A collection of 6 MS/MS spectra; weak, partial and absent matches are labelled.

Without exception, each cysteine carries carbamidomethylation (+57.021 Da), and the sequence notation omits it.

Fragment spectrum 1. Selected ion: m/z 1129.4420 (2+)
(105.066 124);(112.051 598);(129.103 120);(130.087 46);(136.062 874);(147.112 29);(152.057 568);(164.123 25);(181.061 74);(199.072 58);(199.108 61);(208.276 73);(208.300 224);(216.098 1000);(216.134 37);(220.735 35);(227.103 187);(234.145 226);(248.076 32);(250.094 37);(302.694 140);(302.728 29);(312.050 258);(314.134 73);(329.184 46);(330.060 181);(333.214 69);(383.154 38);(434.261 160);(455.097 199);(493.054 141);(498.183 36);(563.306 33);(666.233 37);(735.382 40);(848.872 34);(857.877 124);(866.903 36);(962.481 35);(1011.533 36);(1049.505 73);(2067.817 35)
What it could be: none found
Neutral mass: 2256.869 Da

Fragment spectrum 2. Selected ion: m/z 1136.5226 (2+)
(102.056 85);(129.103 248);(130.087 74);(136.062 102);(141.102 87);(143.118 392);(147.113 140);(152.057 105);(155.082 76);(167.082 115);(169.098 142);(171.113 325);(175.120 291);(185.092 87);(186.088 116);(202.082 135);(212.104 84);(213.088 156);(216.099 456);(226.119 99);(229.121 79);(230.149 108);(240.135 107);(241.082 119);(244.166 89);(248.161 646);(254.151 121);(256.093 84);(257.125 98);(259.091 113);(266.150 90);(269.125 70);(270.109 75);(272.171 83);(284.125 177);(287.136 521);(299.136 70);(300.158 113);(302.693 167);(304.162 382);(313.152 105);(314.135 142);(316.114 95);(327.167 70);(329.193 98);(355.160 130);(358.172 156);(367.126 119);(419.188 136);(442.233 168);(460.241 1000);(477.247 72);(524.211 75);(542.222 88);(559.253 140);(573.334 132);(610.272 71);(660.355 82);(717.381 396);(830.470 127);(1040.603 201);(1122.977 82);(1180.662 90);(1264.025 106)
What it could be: unassigned
Neutral mass: 2271.031 Da

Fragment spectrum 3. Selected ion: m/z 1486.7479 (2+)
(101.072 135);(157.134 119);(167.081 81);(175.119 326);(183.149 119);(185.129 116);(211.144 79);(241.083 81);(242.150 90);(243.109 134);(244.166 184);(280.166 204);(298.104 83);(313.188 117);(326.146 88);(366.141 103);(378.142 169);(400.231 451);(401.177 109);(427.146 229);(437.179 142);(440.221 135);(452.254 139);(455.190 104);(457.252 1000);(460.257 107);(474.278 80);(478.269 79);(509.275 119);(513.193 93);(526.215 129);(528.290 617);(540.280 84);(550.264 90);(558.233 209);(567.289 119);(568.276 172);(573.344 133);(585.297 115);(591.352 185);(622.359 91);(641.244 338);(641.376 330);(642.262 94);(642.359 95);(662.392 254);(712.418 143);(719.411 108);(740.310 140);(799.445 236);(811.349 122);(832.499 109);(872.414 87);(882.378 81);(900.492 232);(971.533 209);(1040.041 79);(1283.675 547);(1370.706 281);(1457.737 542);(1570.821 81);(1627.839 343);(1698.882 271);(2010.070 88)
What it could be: none found
Neutral mass: 2971.481 Da

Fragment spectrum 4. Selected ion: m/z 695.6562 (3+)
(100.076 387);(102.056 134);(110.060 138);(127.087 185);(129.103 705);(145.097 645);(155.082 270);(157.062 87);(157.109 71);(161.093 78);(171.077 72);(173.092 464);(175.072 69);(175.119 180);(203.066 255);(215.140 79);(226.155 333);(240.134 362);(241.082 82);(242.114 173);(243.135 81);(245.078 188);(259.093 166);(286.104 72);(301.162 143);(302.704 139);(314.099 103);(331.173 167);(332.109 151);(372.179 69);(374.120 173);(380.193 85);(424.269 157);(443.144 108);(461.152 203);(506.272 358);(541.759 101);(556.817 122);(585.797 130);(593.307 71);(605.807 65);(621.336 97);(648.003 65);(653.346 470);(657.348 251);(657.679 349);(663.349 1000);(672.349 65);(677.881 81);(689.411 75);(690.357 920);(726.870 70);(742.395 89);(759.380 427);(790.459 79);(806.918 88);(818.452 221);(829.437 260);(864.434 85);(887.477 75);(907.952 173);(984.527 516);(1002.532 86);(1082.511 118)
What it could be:
#1 ATSDEEIEKPKS[Phospho]PSPFSR - 98%
Error: +0.2 ppm | Backbone bonds with an ion: 8 of 17 | Neutral mass: 2083.947 Da
Peaks accounted for: 175.119 y1 +R, 506.272 y4 +PFS, 593.307 y5 +S, 690.357 y6 +P, 1082.511 y9 +PKS[Phospho], 541.759 y9(2+), 605.807 y10(2+) +K, 726.870 y12(2+) +IE, 173.092 b2 +AT, 157.109 y1-H2O, 672.349 y6-H2O, 759.380 y7-H3PO4, 380.193 y7-H3PO4(2+), 887.477 y8-H3PO4, 984.527 y9-H3PO4, 556.817 y10-H3PO4(2+), 621.336 y11-H3PO4(2+), 677.881 y12-H3PO4(2+), 742.395 y13-H3PO4(2+), 806.918 y14-H3PO4(2+), 864.434 y15-H3PO4(2+), 907.952 y16-H3PO4(2+), 155.082 b2-H2O, 242.114 b3-H2O, 145.097 a2, 175.072 internal SD-CO, 203.066 internal SD, 215.140 internal EI-CO, 226.155 internal KP, 241.082 internal EE-H2O, 243.135 internal EI, 245.078 internal DE, 259.093 internal EE, 314.099 internal SDE-H2O, 332.109 internal SDE, 372.179 internal EEI, 374.120 internal DEE, 461.152 internal SDEE, 102.056 imm(E)

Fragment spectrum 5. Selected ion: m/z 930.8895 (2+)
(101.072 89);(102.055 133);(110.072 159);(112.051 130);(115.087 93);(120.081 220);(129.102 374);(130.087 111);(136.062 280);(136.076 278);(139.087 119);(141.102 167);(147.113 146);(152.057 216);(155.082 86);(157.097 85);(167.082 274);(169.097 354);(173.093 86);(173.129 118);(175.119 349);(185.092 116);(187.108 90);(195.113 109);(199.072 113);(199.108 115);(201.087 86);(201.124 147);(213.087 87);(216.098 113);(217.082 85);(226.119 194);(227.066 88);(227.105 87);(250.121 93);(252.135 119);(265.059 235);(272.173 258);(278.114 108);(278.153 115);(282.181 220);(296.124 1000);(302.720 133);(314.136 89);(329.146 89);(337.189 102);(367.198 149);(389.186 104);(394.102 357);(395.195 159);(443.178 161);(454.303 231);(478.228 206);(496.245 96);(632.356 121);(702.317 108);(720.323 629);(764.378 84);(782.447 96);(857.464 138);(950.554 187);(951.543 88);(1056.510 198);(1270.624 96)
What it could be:
#1 S[Phospho]PEVTLGS[Phospho]PLPTDEMK - 98%
Error: -1.1 ppm | Backbone bonds with an ion: 5 of 15 | Neutral mass: 1859.764 Da
Peaks accounted for: 147.113 y1 +K, 278.153 y2 +M, 720.323 y6, 265.059 b2 +S[Phospho]P, 394.102 b3 +E, 129.102 y1-H2O, 130.087 y1-NH3, 389.186 y3-H2O, 702.317 y6-H2O, 1056.510 y10-H3PO4, 1270.624 y12-H3PO4, 167.082 b2-H3PO4, 296.124 b3-H3PO4, 395.195 b4-H3PO4, 496.245 b5-H3PO4, 314.136 internal PTD, 443.178 internal PTDE, 102.055 imm(E)

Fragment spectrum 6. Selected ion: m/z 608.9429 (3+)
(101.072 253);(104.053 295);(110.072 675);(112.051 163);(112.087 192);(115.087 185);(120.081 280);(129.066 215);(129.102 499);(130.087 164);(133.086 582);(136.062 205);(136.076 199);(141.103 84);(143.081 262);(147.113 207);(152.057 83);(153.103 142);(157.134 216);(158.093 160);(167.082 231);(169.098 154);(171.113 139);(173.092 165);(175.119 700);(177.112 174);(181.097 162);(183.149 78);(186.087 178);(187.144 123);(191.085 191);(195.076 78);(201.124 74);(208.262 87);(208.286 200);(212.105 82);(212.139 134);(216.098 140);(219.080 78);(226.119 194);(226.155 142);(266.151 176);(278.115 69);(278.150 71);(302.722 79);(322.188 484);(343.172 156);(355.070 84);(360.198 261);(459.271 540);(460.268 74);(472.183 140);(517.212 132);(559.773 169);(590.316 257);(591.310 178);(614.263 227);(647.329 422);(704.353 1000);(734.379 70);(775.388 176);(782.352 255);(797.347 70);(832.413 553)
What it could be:
#1 SMTNT[Phospho]PPALGAGGMVNAR - 85%
#2 SMT[Phospho]NTPPALGAGGMVNAR - 10%
The site of the modification is ambiguous.
Error: +0.5 ppm | Backbone bonds with an ion: 9 of 17 | Neutral mass: 1823.807 Da
Peaks accounted for, assuming the first: 175.119 y1 +R, 360.198 y3 +NA, 459.271 y4 +V, 590.316 y5 +M, 647.329 y6 +G, 704.353 y7 +G, 775.388 y8 +A, 832.413 y9 +G, 219.080 b2 +SM, 158.093 y1-NH3, 343.172 y3-NH3, 517.212 b5-H3PO4, 614.263 b6-H3PO4, 782.352 b8-H3PO4, 191.085 a2, 186.087 internal GAG, 266.151 internal PPA, 104.053 imm(M), 112.087 imm(R-NH3), 460.268 y4 iso1, 591.310 y5 iso1

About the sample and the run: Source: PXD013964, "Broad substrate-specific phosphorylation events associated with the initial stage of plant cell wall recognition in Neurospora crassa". Sampled organism(s): Neurospora crassa. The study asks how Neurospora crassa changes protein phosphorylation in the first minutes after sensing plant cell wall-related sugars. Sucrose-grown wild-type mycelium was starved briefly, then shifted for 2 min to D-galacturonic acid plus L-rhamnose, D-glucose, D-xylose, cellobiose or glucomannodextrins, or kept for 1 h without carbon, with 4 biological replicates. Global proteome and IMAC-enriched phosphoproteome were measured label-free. The measurements were made on Q Exactive.